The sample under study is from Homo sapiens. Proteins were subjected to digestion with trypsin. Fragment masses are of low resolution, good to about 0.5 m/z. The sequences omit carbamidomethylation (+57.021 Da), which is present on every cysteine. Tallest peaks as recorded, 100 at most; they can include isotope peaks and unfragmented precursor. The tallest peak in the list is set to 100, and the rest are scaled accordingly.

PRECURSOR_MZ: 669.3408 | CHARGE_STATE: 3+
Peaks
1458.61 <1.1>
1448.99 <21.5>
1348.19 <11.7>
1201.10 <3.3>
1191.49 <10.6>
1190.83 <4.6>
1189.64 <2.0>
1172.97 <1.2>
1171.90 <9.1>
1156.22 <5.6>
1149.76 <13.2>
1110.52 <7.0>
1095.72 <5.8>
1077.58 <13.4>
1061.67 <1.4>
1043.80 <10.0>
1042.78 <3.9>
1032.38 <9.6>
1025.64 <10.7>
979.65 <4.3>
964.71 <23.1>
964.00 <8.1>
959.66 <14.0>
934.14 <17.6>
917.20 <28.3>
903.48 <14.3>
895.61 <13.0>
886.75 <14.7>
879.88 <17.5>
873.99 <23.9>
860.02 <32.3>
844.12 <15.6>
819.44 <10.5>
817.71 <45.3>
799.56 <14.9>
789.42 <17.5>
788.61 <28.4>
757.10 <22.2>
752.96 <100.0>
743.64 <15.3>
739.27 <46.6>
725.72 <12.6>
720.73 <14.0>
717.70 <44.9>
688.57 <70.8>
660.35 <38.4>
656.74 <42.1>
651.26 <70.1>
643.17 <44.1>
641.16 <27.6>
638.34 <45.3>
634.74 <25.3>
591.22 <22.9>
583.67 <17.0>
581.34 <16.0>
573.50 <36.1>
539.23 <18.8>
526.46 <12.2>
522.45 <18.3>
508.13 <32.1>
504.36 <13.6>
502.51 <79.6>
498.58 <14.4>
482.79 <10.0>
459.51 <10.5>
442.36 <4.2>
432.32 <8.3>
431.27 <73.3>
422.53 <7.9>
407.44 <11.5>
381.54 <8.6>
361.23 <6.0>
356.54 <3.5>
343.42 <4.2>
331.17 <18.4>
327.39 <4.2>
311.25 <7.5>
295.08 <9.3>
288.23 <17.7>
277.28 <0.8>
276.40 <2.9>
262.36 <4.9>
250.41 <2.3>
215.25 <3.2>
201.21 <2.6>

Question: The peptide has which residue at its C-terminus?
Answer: It is arginine (R).

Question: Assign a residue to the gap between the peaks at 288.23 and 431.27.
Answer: A gap of 143.04 fits glutamate (E) with methylation, residue mass 143.06.

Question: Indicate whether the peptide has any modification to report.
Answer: Yes. Mods: methylation on E15.

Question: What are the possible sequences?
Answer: VTQDELKEVFEDAAE[Methyl]IR
Chance of being right: 90%

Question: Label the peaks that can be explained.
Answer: b2 201.21, y2 288.23, b3-H2O 311.25, y3 431.27, y3 isotope 432.32, y8^2 482.79, y4 502.51, y5 or b5 573.50, b11-H2O^2 651.26, y6 688.57, y12^2 or b12^2 717.70, b13^2 752.96, b14^2 788.61, y7-H2O 799.56, y7 817.71, b15^2 860.02, y15^2 903.48, y8 964.71, b9 1042.78, b10 1189.64

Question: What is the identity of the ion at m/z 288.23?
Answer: m/z 288.23 is identified as y2, representing the last 2 residues (IR), charge 1+.

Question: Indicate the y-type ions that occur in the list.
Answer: y2, y3, y4, y6, y7, y8 and y15.

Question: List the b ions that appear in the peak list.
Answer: b2, b9, b10, b13, b14 and b15.

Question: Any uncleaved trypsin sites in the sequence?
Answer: 1 missed, following K7.